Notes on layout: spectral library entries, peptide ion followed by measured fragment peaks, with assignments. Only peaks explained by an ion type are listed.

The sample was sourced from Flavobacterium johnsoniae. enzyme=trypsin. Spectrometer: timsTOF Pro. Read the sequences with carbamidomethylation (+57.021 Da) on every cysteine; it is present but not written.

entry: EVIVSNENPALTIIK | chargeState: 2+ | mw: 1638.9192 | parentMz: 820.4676
201.123 (0.095) a2
324.192 (0.247) b3-H2O
342.204 (0.429) b3
373.287 (0.093) y3
413.279 (0.089) a4
423.262 (0.212) b4-H2O
441.268 (0.300) b4
445.167 (0.088) int SNEN
474.331 (0.142) y4
587.407 (0.218) y5
753.382 (0.210) b7-H2O
755.507 (0.643) y7
869.554 (0.423) y8
885.440 (0.101) b8
998.571 (0.100) y9
1112.633 (0.365) y10
1199.663 (1.000) y11
1298.742 (0.754) y12
1411.812 (0.133) y13
Match confidence: almost certain

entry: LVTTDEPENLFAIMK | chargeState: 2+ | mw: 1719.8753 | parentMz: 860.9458
213.162 (0.167) b2
278.151 (0.141) y2
443.172 (0.221) int TDEP
462.270 (0.259) y4
512.264 (0.098) b5-H2O
530.277 (0.290) b5
531.787 (0.138) y9^2
601.299 (0.078) int PENLF
609.336 (0.316) y5
641.303 (0.128) b6-H2O
659.323 (0.670) b6
851.947 (0.082) precursor-H2O^2
852.441 (0.263) precursor-NH3^2
1062.562 (1.000) y9
1191.611 (0.332) y10
1306.628 (0.187) y11
1407.697 (0.173) y12
1508.712 (0.665) y13
1720.882 (0.797) precursor
Match confidence: almost certain

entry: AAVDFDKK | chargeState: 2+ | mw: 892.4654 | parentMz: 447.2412
275.208 (0.177) y2
362.169 (0.027) int VDF
376.205 (0.043) y6^2
378.132 (0.065) int DFD
390.233 (0.048) y3
506.224 (0.068) int DFDK
519.288 (0.025) y4-H2O
537.303 (0.404) y4
634.318 (0.083) y5-H2O
635.311 (0.047) y5-NH3
652.331 (1.000) y5
733.398 (0.054) y6-H2O
751.401 (0.676) y6
822.432 (0.223) y7
Match confidence: almost certain